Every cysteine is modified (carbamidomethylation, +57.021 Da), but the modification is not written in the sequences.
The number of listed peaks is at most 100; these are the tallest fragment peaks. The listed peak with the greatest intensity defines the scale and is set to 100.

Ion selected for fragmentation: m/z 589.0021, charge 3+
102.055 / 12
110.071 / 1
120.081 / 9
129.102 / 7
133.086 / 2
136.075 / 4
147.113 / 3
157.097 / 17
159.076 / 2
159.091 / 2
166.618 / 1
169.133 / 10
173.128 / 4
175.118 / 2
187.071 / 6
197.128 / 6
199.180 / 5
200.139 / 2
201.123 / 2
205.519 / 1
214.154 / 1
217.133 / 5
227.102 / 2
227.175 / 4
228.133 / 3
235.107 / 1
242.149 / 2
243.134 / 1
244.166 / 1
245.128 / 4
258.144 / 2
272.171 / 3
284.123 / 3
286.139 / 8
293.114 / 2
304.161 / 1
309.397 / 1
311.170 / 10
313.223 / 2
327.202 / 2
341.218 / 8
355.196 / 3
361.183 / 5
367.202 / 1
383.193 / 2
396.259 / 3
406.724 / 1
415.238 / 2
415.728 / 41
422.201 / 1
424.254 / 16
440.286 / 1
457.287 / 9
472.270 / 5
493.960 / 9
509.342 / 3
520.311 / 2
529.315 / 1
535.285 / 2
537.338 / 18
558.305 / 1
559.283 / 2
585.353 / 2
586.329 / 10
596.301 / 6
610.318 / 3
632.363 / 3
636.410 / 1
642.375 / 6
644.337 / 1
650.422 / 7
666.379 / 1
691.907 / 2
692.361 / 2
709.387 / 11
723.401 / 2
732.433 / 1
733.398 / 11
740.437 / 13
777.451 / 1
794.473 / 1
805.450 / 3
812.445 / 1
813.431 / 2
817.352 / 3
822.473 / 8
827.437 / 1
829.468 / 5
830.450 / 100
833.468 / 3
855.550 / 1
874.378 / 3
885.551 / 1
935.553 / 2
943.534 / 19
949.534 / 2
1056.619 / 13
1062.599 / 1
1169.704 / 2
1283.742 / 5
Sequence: VGEPVNLLIPFQ[Deamidated]GKPR
Posterior probability: 99%
PTMs: deamidation on Q12
Precursor mass error: -5.1 ppm
Protein match: Myosin-binding protein C, cardiac-type (MYBPC3, Q14896)
Protein's organism: Homo sapiens
Precursor neutral mass: 1763.984 Da
Annotated peaks: 830.450 (y(7)); 415.728 (y(7)^2+); 943.534 (y(8)); 537.338 (internal-PVNLL); 157.097 (b(2)); 424.254 (internal-PVNL); 740.437 (y(13)^2+); 1056.619 (y(9)); 102.055 (immonium E); 709.387 (b(7)); 733.398 (y(6)); 586.329 (y(5)); 311.170 (internal-PVN); 169.133 (internal-PV-28); 120.081 (immonium F); 493.960 (y(13)^3+); 457.287 (y(4)); 822.473 (b(8)); 286.139 (b(3)); 341.218 (internal-NLL); 650.422 (internal-PVNLLI); 129.102 (a(2)); 197.128 (internal-PV); 596.301 (b(6)); 642.375 (y(11)^2+); 187.071 (internal-GE); 217.133 (internal-PF-28); 1283.742 (y(11)); 199.180 (internal-LL-28); 472.270 (y(8)^2+); 245.128 (internal-PF); 227.175 (internal-LL); 228.133 (internal-NL); 833.468 (y(15)^2+); 284.123 (internal-GEP); 272.171 (y(2)); 805.450 (b(8)-17); 355.196 (a(4)); 327.202 (internal-VNL); 258.144 (a(3)); 585.353 (y(10)^2+); 692.361 (b(7)-17); 200.139 (internal-NL-28); 383.193 (b(4)); 1169.704 (y(10)); 175.118 (y(1)); 559.283 (internal-PFQ[Deamidated]GK); 159.076 (internal-GE-28); 691.907 (y(12)^2+); 227.102 (internal-EP); 935.553 (b(9)); 813.431 (y(7)-17); 367.202 (y(6)^2+); 794.473 (a(8)); 440.286 (internal-VNLL)

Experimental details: Sample source (organism): Homo sapiens. Digestion of the proteins employed trypsin. The peptide ions were fragmented by HCD.